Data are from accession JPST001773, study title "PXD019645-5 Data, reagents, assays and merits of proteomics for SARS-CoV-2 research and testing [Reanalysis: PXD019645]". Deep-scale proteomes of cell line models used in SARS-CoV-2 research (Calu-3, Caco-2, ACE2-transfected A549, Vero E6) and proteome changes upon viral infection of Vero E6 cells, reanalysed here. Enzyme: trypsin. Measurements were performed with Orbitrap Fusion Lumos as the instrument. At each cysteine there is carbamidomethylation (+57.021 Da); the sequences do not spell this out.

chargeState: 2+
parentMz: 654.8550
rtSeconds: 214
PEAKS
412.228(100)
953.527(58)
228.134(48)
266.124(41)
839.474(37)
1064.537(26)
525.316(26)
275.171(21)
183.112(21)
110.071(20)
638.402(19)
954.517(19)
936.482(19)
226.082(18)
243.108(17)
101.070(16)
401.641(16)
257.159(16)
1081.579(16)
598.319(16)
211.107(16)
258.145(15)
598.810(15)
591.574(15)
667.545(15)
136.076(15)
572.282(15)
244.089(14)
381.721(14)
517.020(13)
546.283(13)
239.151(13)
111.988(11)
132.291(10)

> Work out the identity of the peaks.
m/z 275.171: y2
m/z 412.228: y3
m/z 525.316: y4
m/z 638.402: y5
m/z 839.474: y7
m/z 953.527: y8
m/z 1081.579: y9
m/z 598.319: y10^2
m/z 228.134: b2
m/z 257.159: y2-H2O
m/z 258.145: y2-NH3
m/z 936.482: y8-NH3
m/z 1064.537: y9-NH3
m/z 211.107: b2-NH3
m/z 243.108: NQ internal
m/z 266.124: HQ internal
m/z 101.070: imm Q
m/z 110.071: imm H

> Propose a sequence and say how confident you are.
LNQNSNLIHQK (firm)

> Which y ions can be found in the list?
y2, y3, y4, y5, y7, y8, y9 and y10.